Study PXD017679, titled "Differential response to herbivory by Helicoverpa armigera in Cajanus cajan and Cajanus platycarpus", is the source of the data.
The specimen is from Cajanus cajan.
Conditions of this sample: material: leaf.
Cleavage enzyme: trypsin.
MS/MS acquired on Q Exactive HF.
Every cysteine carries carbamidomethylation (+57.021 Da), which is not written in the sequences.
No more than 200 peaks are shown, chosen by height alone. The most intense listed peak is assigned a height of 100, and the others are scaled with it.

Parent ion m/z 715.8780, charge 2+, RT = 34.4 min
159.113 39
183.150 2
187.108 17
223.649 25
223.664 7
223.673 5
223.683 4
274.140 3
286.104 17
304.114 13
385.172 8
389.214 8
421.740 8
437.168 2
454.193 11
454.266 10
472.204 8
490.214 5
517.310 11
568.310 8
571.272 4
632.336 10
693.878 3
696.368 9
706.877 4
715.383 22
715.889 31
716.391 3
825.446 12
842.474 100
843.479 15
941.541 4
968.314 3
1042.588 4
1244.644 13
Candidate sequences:
  SVSDTVPIDKNQK, probability 99%
Formula: C60H103N17O23; Matched intensity: 72%; Protein's organism: Cajanus cajan; Specificity: one end was not made by the enzyme; Order taken from the database: S1-V2, P7-I8, N11-K13
Ion assignments: 389.214 (y3), 517.310 (y4), 632.336 (y5), 842.474 (y7), 421.740 (y7++), 941.541 (y8), 1042.588 (y9), 1244.644 (y11), 187.108 (b2), 274.140 (b3), 490.214 (b5), 825.446 (y7-NH3), 472.204 (b5-H2O), 571.272 (b6-H2O), 159.113 (a2), 706.877 (prec-H2O++), 286.104 (SDT-H2O internal), 304.114 (SDT internal), 454.266 (PIDK internal), 568.310 (PIDKN internal), 696.368 (PIDKNQ internal), 843.479 (y7 isotope)